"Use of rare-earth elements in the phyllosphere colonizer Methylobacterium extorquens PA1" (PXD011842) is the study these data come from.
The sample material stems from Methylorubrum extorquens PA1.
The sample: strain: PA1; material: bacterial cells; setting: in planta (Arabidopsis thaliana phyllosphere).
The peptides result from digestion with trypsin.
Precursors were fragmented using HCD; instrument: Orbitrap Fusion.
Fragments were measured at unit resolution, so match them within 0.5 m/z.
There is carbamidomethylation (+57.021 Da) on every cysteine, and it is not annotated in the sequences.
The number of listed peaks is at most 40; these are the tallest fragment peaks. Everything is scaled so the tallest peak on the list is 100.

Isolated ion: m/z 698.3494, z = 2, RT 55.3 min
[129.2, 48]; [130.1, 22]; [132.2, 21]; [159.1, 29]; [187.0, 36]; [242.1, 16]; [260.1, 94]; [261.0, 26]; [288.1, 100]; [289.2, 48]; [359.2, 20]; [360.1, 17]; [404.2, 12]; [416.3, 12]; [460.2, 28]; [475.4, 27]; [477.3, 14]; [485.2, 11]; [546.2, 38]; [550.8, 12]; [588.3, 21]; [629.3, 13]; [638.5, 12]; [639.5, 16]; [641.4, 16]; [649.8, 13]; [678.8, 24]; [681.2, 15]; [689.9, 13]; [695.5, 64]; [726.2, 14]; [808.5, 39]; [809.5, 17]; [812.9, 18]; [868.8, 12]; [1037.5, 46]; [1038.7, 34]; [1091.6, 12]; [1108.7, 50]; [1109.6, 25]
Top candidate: TWATQLGYADAAK 99%
Molecular formula: C63H94N16O20; Calculated mass: 1394.6830 Da; Mass error: +0.9 ppm; Matched intensity: 61%; Cleavages seen: 8 of 12; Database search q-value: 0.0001; Precursor neutral mass: 1394.684 Da; Stretches of unproven order: T1-W2, D10-K13
Annotated peaks:
| m/z | ion |
|---|---|
| 129.2 | y1-H2O |
| 159.1 | immonium W |
| 260.1 | a2 |
| 288.1 | b2 |
| 359.2 | b3 |
| 404.2 | y4 |
| 460.2 | b4 |
| 475.4 | y5 |
| 588.3 | b5 |
| 638.5 | y6 |
| 695.5 | y7 |
| 808.5 | y8 |
| 809.5 | y8 13C |
| 1037.5 | y10 |
| 1038.7 | y10 13C |
| 1091.6 | y11-NH3 |
| 1108.7 | y11 |
| 1109.6 | y11 13C |